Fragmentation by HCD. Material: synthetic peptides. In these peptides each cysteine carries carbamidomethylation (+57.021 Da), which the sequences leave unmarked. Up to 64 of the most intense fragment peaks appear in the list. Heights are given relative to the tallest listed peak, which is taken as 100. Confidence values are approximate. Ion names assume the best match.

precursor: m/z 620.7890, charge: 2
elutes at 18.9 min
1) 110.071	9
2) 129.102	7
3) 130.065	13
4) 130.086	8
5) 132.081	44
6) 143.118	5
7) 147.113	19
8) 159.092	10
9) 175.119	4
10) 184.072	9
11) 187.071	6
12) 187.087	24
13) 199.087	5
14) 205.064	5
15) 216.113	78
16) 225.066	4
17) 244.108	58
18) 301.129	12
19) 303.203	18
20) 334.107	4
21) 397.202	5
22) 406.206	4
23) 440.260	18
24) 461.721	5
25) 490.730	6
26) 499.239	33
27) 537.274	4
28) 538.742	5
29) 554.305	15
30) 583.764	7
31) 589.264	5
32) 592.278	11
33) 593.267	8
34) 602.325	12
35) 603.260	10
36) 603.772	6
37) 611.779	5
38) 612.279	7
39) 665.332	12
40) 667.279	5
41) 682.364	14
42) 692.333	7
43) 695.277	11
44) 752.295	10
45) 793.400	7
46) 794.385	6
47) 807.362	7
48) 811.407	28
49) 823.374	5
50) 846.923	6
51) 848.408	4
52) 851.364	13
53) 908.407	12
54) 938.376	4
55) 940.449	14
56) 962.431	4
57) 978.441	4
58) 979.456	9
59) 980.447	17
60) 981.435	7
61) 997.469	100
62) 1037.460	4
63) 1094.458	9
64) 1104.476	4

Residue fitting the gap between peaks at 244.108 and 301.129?
Spacing 57.021 -> glycine (G), residue mass 57.021.

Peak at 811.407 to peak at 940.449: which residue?
The separation is 129.042, consistent with glutamate (E) at residue mass 129.043.

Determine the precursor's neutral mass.
M = (m/z − 1.00728) × 2 = 1239.563 Da.

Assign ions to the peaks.
997.469 y9 | 216.113 a2 | 244.108 b2 | 499.239 y9(2+) | 811.407 y7 | 147.113 y1 | 440.260 y4 | 303.203 y3 | 980.447 y9-NH3 | 554.305 y5 | 682.364 y6 | 940.449 y8 | 301.129 b3 | 665.332 y6-NH3 | 592.278 y10(2+) | 159.092 immonium W | 979.456 y9-H2O | 110.071 immonium H | 1094.458 b10 | 130.086 y1-NH3 | 612.279 precursor-NH3(2+) | 129.102 y1-H2O | 583.764 y10-NH3(2+) | 793.400 y7-H2O | 187.071 internal GE | 490.730 y9-NH3(2+) | 794.385 y7-NH3 | 461.721 y8-H2O(2+) | 397.202 y7-H2O(2+) | 611.779 precursor-H2O(2+) | 406.206 y7(2+) | 938.376 b8 | 537.274 y5-NH3

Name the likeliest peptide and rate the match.
GWGEEQNHGVK (prob. 99%)

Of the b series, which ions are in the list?
b2, b3, b8 and b10.

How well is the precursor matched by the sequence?
Error in ppm: +0.2 (calculated m/z 620.7889).

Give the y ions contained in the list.
y1, y3, y4, y5, y6, y7, y8, y9 and y10.